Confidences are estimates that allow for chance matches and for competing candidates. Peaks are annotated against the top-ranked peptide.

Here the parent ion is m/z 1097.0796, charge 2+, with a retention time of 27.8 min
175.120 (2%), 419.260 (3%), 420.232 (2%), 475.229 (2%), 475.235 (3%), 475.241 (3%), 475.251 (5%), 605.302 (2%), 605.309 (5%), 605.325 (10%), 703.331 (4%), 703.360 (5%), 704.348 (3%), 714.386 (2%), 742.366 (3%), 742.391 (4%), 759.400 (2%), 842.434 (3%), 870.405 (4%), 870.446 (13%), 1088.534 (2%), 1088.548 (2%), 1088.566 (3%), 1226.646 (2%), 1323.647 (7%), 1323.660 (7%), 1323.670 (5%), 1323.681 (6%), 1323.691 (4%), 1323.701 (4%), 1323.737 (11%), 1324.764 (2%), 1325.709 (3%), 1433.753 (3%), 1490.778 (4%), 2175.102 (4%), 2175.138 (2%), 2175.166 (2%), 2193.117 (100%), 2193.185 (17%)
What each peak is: 175.120 -> y1, 475.241 -> y3, 703.360 -> y5, 1226.646 -> y10, 1323.701 -> y11, 419.260 -> b1, 605.325 -> b3, 742.366 -> b4, 870.446 -> b5, 1490.778 -> b11, 605.309 -> y10-NH3++, 1433.753 -> y12-H2O, 714.386 -> a4, 1088.566 -> parent-NH3++
Call: [iTRAQ8plex]-NAN[Deamidated]HQPPVLVDLDWNR (highly likely)
Modified residues: an iTRAQ 8-plex tag on the N-terminus and deamidation on N3 | Chemical formula: C90[13C]7H149N28[15N]O29 | Calculated monoisotopic mass: 2192.1281 Da | Mass error: +7.5 ppm | Explained intensity: 23% | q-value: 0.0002 | Order taken from the database: A2-N3, P7-D11, L12-D13, W14-N15

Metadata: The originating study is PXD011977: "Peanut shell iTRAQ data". The sample was prepared from Arachis hypogaea. Experimental condition: run type: fraction series; material: shell; extract: high-pH reversed-phase peptide fraction; itraq channels: mixed treatment conditions. The peptides result from digestion with trypsin. The instrument was TripleTOF 5600.